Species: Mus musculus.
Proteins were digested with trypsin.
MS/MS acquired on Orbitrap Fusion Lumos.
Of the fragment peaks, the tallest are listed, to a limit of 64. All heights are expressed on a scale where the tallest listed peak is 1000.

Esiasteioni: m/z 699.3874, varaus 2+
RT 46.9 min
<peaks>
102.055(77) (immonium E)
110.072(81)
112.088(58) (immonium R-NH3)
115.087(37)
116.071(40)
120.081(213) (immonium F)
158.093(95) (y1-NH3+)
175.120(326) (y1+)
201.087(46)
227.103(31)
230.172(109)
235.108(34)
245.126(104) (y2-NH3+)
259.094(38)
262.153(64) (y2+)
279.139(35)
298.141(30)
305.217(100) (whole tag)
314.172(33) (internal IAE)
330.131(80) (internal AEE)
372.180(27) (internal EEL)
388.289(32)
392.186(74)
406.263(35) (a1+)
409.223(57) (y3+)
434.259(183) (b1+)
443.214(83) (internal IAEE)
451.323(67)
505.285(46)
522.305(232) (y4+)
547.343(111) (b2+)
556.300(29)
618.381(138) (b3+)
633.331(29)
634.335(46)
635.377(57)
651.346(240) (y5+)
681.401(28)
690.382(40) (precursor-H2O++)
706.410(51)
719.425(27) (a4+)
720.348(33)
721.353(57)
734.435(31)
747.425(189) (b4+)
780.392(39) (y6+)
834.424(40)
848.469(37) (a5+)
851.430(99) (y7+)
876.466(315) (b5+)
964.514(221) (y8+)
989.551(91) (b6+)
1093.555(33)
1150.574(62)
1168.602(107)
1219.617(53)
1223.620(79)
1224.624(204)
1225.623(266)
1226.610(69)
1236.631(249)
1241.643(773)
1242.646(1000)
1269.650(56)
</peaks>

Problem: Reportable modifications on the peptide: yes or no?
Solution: Yes. Reportable: a TMTpro tag on the N-terminus.

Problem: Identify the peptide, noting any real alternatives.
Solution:
1. (+304.21)-EIAEELFSR 0.99

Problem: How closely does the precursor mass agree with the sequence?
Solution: The theoretical m/z is 699.3834, which gives an error of +5.7 ppm.

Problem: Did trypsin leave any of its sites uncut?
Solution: No, none.

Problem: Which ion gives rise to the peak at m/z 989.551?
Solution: m/z 989.551 is assigned as b6+, that is, the first 6 residues (EIAEEL), charge 1+.

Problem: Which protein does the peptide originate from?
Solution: AMP deaminase 2 (Ampd2, Q9DBT5), residues 70 to 78.